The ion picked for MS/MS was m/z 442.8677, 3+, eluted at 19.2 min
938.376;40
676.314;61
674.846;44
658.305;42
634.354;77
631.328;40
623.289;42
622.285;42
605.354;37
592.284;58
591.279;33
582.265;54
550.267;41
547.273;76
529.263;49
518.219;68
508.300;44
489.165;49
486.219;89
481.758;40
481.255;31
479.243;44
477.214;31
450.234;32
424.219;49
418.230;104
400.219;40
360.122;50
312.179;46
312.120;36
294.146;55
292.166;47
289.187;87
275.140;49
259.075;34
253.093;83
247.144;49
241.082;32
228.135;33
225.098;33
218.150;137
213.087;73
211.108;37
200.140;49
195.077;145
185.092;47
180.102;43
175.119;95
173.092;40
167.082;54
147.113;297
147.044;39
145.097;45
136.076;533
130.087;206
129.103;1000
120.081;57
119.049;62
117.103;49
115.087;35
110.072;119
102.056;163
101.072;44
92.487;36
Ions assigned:
129.103 → y(1)-18
136.076 → imm Y
147.113 → y(1)
130.087 → y(1)-17
102.056 → imm E
218.150 → y(2)
418.230 → y(4)
486.219 → y(9)-64^2
289.187 → y(3)
547.273 → y(5)
518.219 → y(9)^2
676.314 → y(6)
582.265 → y(10)^2
360.122 → internal-PDM(+15.99)
489.165 → internal-PDM(+15.99)E
529.263 → y(5)-18
275.140 → b(2)-17
200.140 → y(2)-18
292.166 → b(2)
145.097 → y(3)^2
658.305 → y(6)-18
550.267 → y(10)-64^2
938.376 → y(8)
400.219 → y(4)-18
Peptide: YKPDM(+15.99)EEEAAK
Reliability: 0.99
Close rivals: none
PTMs: oxidation on M5; Neutral mass: 1325.581 Da; Order taken from the database: D4-M5

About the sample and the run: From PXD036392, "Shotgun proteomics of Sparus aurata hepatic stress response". The sample was sourced from Sparus aurata. Protease: trypsin. Which instrument? Q Exactive.